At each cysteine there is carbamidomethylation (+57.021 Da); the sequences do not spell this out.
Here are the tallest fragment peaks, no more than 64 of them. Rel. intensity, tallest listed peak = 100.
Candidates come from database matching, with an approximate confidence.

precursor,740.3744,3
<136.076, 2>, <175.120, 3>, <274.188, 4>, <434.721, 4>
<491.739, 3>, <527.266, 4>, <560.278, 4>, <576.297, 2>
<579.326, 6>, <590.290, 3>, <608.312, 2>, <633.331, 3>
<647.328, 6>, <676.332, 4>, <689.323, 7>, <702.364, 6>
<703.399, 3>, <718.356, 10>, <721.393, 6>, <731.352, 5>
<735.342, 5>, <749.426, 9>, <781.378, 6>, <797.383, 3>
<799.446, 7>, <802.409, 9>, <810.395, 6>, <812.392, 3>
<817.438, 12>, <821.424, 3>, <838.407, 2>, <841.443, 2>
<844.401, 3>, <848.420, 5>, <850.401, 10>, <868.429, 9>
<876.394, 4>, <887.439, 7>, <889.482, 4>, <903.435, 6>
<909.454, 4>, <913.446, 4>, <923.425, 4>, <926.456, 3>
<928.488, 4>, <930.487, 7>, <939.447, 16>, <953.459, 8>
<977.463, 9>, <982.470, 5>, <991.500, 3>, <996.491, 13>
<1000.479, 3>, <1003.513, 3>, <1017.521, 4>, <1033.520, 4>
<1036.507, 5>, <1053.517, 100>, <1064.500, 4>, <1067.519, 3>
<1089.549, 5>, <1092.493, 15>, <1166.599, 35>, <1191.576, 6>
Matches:
1) VVHNASIM(ox)NAIGSCGLQLYR: 0.99
Molecular formula: C94H155N29O29S2; Error: +1.2 ppm; Intensity explained: 47%; Bonds covered: 11 of 19; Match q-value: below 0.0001; Taxon: Toxoplasma gondii
Peak assignments:
136.076 → immonium Y
175.120 → y1
434.721 → b8^2+
491.739 → b9^2+
527.266 → b10^2+
579.326 → y4
590.290 → b6-H2O
608.312 → b6
676.332 → y12^2+
721.393 → b7
749.426 → y6
797.383 → y14-H2O^2+
812.392 → b16-NH3^2+
868.429 → b8
876.394 → b17-NH3^2+
909.454 → y7
982.470 → b9
996.491 → y8
1053.517 → b10
1166.599 → b11

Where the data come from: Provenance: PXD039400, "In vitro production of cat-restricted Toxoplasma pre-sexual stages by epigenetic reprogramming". The study's record names Homo sapiens and Toxoplasma gondii RH. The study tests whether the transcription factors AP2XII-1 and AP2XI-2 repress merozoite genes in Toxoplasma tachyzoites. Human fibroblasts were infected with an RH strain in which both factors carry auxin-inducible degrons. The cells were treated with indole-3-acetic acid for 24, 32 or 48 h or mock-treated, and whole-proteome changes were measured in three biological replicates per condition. Infected human fibroblasts were lysed in cell lysis buffer. Proteins were stacked on a NuPAGE gel and digested in-gel with trypsin. NanoLC-MS/MS used a 200 cm µPAC column, a 360-min gradient and a Q Exactive HF. Recorded for this sample: strain: RH AP2XII-1 mAID / AP2XI-2 mAID; material: infected human foreskin fibroblast cells; genotype: AP2XII-1 and AP2XI-2 conditional double knockdown (auxin-inducible degron); treatment: indole-3-acetic acid (AP2 depletion); time: 48 h; medium: DMEM with 10% fetal bovine serum. Digestion enzyme: trypsin. Mass spectrometer: Q Exactive HF.